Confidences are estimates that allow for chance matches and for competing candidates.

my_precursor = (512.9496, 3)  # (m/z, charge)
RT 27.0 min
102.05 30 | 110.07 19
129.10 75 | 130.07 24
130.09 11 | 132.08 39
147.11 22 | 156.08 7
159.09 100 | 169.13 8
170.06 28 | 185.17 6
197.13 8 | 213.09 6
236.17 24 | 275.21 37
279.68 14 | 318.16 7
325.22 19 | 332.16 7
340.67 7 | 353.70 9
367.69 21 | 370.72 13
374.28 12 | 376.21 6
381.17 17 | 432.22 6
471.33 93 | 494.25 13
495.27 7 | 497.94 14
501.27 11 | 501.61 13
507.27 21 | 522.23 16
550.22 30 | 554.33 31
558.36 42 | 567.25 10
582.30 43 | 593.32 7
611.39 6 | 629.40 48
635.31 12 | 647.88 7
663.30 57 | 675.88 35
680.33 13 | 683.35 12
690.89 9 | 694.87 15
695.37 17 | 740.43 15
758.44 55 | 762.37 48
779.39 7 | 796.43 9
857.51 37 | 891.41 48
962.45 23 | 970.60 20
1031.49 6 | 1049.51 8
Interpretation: WGWHLVEASPVKK
Probability: 75%
Other possibilities: WGWHIVEASPVKK, probability 20%
These differ only by I and L, which have the same mass.
Neutral mass: 1535.827 Da
Fragment matches (first sequence): y1 (147.11); y2 (275.21); y3 (374.28); y4 (471.33); y4^2 (236.17); y5 (558.36); y5^2 (279.68); y6 (629.40); y7 (758.44); y8 (857.51); y9 (970.60); y10^2 (554.33); y12^2 (675.88); b4 (567.25); b5 (680.33); b5^2 (340.67); b6 (779.39); y1-H2O (129.10); y1-NH3 (130.09); y7-H2O (740.43); y7-H2O^2 (370.72); p-NH3^3 (507.27); PV-CO internal (169.13); PV internal (197.13); PVK internal (325.22); GWH internal (381.17); GWHL internal (494.25); imm(E) (102.05); imm(H) (110.07); imm(W) (159.09)

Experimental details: Sample source (organism): Akkermansia muciniphila ATCC BAA-835. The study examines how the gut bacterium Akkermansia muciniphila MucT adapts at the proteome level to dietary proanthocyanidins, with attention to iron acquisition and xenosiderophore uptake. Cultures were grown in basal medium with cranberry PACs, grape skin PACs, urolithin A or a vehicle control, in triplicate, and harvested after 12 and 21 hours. enzyme=trypsin. Recorded with HCD fragmentation (instrument: Orbitrap Exploris 480).